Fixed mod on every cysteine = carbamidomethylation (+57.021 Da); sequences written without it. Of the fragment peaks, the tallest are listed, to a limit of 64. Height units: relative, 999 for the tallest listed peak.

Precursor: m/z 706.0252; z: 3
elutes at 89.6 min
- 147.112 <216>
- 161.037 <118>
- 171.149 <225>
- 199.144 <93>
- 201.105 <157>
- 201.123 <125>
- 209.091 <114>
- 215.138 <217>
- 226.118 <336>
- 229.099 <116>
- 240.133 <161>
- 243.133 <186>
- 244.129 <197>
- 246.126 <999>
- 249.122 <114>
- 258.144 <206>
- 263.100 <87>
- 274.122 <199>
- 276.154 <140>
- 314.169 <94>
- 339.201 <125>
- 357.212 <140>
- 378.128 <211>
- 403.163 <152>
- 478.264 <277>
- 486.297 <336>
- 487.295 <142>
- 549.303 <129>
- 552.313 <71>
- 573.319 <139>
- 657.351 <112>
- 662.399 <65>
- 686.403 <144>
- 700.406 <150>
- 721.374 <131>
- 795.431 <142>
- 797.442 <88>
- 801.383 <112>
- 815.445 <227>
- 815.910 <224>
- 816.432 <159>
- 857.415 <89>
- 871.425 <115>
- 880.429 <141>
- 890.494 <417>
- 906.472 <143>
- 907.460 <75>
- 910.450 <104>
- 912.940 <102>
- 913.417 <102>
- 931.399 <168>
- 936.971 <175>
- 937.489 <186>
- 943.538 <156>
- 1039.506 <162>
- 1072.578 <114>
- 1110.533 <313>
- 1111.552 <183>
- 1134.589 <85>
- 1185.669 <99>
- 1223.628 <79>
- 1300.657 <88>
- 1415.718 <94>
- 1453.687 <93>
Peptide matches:
- DKLESQN[Deamidated]DLEKELSPLEK (confidence 90%)
- DKLESQ[Deamidated]NDLEKELSPLEK (confidence 5%)
The peaks do not settle the modification site.
Modifications: deamidation on N7
Mass error: -2.1 ppm
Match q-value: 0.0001
Protein's organism: Mytilus edulis
Stretches of unproven order: D1-K2, E4-Q6, N7-D8, P15-L16
Fragment matches under the best match:
147.11,y1
226.12,b2-H2O
244.13,b2
258.14,y2-H2O
276.15,y2
339.20,b3-H2O
357.21,b3
486.30,y4
573.32,y5
686.40,y6
797.44,y7-H2O
815.45,y7
871.43,y15-H2O^2+
880.43,y15^2+
931.40,b8
936.97,y16^2+
943.54,y8
1072.58,y9
1185.67,y10
1415.72,y12

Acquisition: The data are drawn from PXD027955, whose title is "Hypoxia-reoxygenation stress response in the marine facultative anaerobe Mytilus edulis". Sample source (organism): Mytilus edulis. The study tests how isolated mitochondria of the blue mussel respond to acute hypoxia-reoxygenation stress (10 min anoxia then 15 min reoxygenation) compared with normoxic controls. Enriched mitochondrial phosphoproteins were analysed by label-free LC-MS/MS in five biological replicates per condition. Sample conditions: material: digestive gland mitochondria; extract: phosphoprotein enrichment; treatment: normoxic control. Proteins were digested with trypsin. Instrument for these spectra: Q Exactive.